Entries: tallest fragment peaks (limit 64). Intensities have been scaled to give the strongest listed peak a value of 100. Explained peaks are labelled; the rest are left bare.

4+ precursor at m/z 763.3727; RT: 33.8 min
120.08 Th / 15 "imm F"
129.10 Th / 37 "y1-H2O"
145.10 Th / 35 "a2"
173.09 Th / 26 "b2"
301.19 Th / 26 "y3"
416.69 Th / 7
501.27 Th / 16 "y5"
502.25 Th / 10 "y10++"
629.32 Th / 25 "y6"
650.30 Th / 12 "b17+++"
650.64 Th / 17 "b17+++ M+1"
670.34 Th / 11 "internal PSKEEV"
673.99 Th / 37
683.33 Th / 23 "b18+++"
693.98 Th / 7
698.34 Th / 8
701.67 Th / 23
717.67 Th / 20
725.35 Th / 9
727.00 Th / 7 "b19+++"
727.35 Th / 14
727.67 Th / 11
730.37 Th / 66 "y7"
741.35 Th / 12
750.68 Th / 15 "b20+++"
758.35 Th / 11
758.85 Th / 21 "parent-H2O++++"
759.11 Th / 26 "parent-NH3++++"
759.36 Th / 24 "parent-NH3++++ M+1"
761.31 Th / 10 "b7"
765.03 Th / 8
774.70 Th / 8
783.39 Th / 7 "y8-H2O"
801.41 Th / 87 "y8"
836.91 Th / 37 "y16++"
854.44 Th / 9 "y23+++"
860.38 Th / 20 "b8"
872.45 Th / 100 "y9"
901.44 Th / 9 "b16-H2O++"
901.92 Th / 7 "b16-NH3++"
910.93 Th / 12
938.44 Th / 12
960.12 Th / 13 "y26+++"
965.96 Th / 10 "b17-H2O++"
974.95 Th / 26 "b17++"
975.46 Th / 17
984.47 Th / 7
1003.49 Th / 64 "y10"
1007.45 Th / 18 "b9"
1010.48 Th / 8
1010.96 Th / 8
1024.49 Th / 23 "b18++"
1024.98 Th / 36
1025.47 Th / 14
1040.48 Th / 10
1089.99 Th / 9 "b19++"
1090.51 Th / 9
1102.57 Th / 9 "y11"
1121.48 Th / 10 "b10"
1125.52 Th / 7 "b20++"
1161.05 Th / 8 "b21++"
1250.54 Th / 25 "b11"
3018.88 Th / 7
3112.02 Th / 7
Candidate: TADSDRDVFNEKPSKEEVMAATQAEGPK
Estimated confidence: fairly confident, 90%
Mods: none
Explained intensity: 74%
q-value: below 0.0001
Source protein: Peptidylprolyl isomerase domain and WD repeat-containing protein 1 (Ppwd1, Q8CEC6)
Residues: 461-488
Observed mass: 3049.462 Da
Residues the ladder does not order: T1-A2, D3-D5, R6-D7, P13-E17, A24-E25, G26-K28

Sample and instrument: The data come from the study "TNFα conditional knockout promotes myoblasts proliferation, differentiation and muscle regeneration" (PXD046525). Taxonomy: Mus musculus. Sample conditions: material: primary myoblasts; genotype: floxed control (Tnf flox); time: 2 days differentiation; extract: nuclear protein fraction. Peptides were produced with trypsin as the protease. Precursors were fragmented using HCD; instrument: Orbitrap Exploris 480.